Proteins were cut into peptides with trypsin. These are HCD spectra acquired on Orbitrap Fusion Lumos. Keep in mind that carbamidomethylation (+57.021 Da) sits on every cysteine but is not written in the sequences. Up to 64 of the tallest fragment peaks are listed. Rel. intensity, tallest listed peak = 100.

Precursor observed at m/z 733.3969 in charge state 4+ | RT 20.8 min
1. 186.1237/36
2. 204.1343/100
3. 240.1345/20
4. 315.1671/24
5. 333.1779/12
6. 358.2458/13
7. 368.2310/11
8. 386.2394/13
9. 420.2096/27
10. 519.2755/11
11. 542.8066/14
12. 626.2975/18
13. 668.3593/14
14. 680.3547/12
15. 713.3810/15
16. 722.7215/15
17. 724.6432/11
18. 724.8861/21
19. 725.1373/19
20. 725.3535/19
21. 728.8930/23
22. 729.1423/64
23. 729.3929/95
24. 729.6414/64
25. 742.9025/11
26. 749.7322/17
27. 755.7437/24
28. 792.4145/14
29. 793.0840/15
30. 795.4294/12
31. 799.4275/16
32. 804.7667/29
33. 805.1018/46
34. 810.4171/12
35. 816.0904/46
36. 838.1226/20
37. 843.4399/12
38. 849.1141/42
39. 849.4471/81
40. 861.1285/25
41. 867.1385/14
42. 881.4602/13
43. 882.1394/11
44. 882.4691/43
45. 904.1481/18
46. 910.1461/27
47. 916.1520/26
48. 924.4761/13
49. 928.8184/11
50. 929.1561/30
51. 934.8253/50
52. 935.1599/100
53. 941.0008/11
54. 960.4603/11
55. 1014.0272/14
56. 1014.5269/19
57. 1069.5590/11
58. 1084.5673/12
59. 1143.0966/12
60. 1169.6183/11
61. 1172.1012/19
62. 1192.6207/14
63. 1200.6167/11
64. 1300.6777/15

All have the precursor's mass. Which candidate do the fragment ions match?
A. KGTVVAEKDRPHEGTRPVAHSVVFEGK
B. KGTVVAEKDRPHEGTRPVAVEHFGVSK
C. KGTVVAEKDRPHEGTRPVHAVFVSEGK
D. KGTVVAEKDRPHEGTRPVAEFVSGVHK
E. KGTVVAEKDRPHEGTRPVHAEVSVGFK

Answer: C, KGTVVAEKDRPHEGTRPVHAVFVSEGK. Matching the b and y ions to the spectrum gives 15 for A, 12 for B, 19 for C, 12 for D and 13 for E.

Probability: 0.99
Ion assignments: y2 (204.1343), y3 (333.1779), y4 (420.2096), y5 (519.2755), y11 (1169.6183), y18^3 (668.3593), y21^3 (792.4145), y22^3 (816.0904), y23^3 (849.1141), y24^3 (882.1394), y26^3 (934.8253), b2 (186.1237), b4 (386.2394), b10^2 (542.8066), b16^2 (881.4602), b20^3 (722.7215), b21^3 (755.7437), b22^3 (804.7667), b26^3 (928.8184), y3-18 (315.1671), b4-18 (368.2310), a4 (358.2458), precursor-18^4 (728.8930), precursor-17^4 (729.1423), precursor-17^4 isotope (729.3929), precursor-17^4 2nd isotope (729.6414), b22^3 isotope (805.1018), y23^3 isotope (849.4471), b26^3 isotope (929.1561), y26^3 isotope (935.1599)